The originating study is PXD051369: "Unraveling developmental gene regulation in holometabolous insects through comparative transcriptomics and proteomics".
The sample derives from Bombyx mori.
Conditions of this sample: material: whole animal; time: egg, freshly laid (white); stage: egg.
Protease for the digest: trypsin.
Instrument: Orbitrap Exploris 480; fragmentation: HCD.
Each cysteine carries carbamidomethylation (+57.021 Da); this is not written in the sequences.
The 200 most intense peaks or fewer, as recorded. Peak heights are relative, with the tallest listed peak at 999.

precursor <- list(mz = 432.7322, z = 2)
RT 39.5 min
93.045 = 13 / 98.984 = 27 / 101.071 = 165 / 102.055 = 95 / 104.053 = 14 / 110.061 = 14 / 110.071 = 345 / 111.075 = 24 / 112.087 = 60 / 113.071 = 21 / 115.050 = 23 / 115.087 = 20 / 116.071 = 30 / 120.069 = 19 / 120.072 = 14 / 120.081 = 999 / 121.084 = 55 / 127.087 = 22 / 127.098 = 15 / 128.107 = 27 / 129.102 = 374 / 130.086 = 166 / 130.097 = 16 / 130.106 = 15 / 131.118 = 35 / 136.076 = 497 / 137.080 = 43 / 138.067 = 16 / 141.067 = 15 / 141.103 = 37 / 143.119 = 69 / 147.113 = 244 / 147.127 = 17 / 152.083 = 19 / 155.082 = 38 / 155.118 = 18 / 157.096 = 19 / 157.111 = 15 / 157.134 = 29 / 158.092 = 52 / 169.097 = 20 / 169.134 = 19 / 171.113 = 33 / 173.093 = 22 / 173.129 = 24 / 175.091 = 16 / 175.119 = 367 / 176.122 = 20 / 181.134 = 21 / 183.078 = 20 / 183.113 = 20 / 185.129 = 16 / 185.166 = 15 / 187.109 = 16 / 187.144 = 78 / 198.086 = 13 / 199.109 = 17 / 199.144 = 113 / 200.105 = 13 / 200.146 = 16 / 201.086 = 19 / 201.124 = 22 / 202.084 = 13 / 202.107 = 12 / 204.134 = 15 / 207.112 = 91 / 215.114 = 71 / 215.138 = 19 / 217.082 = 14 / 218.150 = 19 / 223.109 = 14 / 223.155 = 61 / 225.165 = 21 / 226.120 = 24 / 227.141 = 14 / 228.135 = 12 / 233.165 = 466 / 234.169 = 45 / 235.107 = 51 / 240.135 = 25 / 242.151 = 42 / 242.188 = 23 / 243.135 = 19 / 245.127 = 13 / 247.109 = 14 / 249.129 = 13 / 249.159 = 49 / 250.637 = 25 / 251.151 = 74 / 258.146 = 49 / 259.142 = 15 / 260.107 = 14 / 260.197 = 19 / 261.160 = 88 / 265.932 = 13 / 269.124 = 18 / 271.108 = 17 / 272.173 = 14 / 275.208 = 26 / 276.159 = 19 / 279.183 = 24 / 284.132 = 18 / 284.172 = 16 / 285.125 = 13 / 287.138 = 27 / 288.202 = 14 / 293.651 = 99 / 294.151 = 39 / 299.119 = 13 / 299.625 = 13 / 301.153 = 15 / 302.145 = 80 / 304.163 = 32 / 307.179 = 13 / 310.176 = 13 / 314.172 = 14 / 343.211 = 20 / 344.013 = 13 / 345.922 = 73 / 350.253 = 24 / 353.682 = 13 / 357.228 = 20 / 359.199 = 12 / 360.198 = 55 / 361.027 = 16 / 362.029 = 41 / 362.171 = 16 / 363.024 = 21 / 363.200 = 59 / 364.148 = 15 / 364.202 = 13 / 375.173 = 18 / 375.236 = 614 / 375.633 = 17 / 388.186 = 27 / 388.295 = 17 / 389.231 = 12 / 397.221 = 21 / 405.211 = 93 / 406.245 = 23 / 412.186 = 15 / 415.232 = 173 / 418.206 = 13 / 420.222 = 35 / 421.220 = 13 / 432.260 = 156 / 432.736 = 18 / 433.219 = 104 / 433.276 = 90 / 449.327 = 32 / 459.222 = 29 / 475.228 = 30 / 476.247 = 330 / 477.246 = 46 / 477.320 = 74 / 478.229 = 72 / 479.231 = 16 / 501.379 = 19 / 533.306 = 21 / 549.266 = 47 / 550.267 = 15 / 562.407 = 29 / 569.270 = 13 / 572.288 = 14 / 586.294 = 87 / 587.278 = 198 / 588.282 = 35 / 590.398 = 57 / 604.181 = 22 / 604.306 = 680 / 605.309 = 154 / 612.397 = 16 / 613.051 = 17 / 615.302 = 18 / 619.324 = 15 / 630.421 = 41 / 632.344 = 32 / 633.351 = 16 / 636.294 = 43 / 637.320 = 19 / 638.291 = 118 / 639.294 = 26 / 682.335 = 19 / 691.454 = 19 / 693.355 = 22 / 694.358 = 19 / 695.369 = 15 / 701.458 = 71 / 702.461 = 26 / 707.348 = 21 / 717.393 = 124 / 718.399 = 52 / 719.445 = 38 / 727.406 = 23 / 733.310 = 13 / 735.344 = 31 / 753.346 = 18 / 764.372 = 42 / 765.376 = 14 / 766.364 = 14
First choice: FLQATER, probability 99%
Calculated monoisotopic mass: 863.4501 Da
Precursor error: -0.3 ppm
Backbone bonds with an ion: 6 of 6
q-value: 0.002
Ions assigned:
175.12	y1
304.16	y2
405.21	y3
476.25	y4
604.31	y5
717.39	y6
359.20	y6^2
261.16	b2
157.11	y1-18
158.09	y1-17
287.14	y2-17
388.19	y3-17
459.22	y4-17
586.29	y5-18
587.28	y5-17
293.65	y5-18^2
233.17	a2
432.74	parent^2
301.15	internal-QAT
101.07	Q immonium
102.06	E immonium
112.09	R-17 immonium
120.08	F immonium
121.08	F immonium M+1
176.12	y1 M+1
234.17	a2 M+1
294.15	y5-18^2 M+1
477.25	y4 M+1
588.28	y5-17 M+1
605.31	y5 M+1
718.40	y6 M+1